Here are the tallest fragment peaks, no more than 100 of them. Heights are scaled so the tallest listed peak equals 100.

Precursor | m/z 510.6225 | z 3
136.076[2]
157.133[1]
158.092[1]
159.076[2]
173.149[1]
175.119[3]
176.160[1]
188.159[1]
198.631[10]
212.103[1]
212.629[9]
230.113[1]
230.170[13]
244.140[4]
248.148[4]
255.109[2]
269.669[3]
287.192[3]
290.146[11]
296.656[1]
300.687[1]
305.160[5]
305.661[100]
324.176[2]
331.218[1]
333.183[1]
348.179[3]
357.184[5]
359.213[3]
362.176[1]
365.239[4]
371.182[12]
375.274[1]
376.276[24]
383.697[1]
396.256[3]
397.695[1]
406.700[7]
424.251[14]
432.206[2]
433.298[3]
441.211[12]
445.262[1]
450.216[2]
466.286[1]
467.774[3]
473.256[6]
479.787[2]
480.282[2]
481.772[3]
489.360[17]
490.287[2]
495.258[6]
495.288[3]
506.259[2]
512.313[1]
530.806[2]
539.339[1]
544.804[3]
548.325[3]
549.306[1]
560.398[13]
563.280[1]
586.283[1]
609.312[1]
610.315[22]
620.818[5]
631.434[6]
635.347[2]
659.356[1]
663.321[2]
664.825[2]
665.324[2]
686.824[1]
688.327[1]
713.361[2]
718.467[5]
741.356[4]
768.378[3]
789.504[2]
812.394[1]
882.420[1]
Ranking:
#1 [TMT6plex]-GHADMASAALK[TMT6plex], 0.99
Elemental formula: C60[13C]8H114N16[15N]2O19S
Theoretical neutral mass: 1528.8437 Da
Matched intensity: 69%
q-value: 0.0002
Protein's organism: Rattus norvegicus
Precursor neutral mass: 1528.846 Da
Fragment matches: 159.076 internal AS; 212.103 internal ASA-H2O; 212.629 b2^2; 230.113 internal ASA; 230.170 intact tag; 248.148 b3^2; 287.192 b1; 296.656 b4-H2O^2; 305.661 b4^2; 362.176 b5-H2O^2; 371.182 b5^2; 376.276 y1; 396.256 a2; 397.695 b6-H2O^2; 406.700 b6^2; 424.251 b2; 441.211 b7-H2O^2; 450.216 b7^2; 489.360 y2; 495.288 b3; 544.804 y9-H2O^2; 560.398 y3; 610.315 b4; 631.434 y4; 713.361 a5; 718.467 y5; 741.356 b5; 789.504 y6; 812.394 b6

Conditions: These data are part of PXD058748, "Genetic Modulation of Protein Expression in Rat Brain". Species: Rattus norvegicus. Sample conditions: material: whole brain. Digestion of the proteins employed trypsin. Recorded with HCD fragmentation (instrument: Orbitrap Fusion).